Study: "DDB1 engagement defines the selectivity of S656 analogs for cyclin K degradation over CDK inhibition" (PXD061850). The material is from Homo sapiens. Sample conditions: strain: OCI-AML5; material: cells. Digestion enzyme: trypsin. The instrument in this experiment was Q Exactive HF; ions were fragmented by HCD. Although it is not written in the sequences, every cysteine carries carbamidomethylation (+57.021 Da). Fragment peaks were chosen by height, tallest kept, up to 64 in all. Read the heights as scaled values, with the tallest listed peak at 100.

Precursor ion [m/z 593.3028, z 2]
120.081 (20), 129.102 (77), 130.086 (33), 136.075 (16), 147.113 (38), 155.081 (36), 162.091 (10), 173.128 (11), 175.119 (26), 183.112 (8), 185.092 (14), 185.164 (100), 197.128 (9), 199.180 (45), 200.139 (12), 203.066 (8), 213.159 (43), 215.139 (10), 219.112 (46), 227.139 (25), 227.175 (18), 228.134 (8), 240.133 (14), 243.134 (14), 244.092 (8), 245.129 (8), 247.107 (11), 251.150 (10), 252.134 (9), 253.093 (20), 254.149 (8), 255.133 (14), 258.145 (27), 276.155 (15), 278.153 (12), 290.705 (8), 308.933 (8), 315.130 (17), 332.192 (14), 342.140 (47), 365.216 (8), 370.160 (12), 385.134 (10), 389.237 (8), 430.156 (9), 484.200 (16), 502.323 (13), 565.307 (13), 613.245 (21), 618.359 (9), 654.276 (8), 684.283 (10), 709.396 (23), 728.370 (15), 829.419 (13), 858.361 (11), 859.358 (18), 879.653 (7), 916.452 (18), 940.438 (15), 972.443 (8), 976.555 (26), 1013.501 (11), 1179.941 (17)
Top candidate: (+26)-LDDNEALIEK
Confidence: 90%
PTMs: an acetaldehyde adduct on the N-terminus
Calculated monoisotopic mass: 1184.5925 Da
Mass error: -1.2 ppm
Intensity explained: 26%
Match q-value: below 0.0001
Protein match: Signal recognition particle subunit SRP54 (SRP54, P61011)
Protein positions: 312-321
Taxon: Homo sapiens
Stretches of unproven order: L1-D2
Marked peaks:
120.081 20 unassigned
129.102 77 y1-H2O
130.086 33 y1-NH3
136.075 16 unassigned
147.113 38 y1
155.081 36 unassigned
162.091 10 unassigned
173.128 11 unassigned
175.119 26 unassigned
183.112 8 unassigned
185.092 14 unassigned
185.164 100 unassigned
197.128 9 unassigned
199.180 45 unassigned
200.139 12 unassigned
203.066 8 unassigned
213.159 43 unassigned
215.139 10 unassigned
219.112 46 unassigned
227.139 25 a2
227.175 18 unassigned
228.134 8 unassigned
240.133 14 unassigned
243.134 14 unassigned
244.092 8 unassigned
245.129 8 unassigned
247.107 11 unassigned
251.150 10 unassigned
252.134 9 unassigned
253.093 20 unassigned
254.149 8 unassigned
255.133 14 b2
258.145 27 y2-H2O
276.155 15 y2
278.153 12 unassigned
290.705 8 unassigned
308.933 8 unassigned
315.130 17 unassigned
332.192 14 unassigned
342.140 47 unassigned
365.216 8 unassigned
370.160 12 b3
385.134 10 unassigned
389.237 8 y3
430.156 9 unassigned
484.200 16 b4
502.323 13 y4
565.307 13 unassigned
613.245 21 b5
618.359 9 unassigned
654.276 8 unassigned
684.283 10 b6
709.396 23 unassigned
728.370 15 unassigned
829.419 13 unassigned
858.361 11 unassigned
859.358 18 unassigned
879.653 7 unassigned
916.452 18 unassigned
940.438 15 unassigned
972.443 8 unassigned
976.555 26 unassigned
1013.501 11 unassigned
1179.941 17 unassigned